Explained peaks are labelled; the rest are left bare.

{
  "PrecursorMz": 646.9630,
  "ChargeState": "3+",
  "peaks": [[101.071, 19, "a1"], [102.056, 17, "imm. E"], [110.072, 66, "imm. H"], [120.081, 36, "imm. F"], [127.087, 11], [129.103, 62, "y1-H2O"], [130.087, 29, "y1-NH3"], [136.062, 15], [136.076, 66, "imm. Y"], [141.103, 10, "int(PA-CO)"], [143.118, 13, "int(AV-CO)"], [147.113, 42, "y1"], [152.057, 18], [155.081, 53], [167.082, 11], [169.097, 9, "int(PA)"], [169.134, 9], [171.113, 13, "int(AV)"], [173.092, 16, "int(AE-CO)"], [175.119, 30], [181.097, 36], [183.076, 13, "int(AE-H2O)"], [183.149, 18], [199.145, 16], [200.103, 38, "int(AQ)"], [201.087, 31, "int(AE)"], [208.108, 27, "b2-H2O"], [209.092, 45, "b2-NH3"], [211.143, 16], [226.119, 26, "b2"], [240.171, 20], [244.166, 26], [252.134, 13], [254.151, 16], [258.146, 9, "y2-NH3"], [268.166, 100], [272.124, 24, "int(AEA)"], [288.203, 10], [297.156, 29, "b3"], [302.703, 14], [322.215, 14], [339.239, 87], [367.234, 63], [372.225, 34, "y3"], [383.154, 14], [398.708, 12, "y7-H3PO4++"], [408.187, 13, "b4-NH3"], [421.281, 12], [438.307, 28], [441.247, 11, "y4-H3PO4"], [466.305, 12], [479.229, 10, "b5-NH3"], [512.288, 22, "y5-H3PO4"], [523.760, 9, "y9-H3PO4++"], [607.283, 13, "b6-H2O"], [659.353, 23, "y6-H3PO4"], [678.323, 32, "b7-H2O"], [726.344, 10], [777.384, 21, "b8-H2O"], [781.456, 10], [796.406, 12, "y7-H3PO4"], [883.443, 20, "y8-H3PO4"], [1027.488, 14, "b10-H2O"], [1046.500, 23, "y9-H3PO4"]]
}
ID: QPAQAEAVYSHFAS[Phospho]PQK [99%]
PTMs: phosphorylation on S14; Error: -0.1 ppm; Explained intensity: 57%; Neutral mass: 1937.867 Da

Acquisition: In terms of species, the sample is from Neurospora crassa. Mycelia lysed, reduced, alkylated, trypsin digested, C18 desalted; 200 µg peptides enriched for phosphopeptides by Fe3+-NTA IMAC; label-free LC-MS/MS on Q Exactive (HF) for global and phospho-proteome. Experimental condition: strain: FGSC 2489; genotype: wild type; medium: Vogel's salts, pre-grown on 2% sucrose; treatment: glucomannodextrins; dose: 2 mM; time: 2 minute; extract: IMAC phosphopeptide enrichment.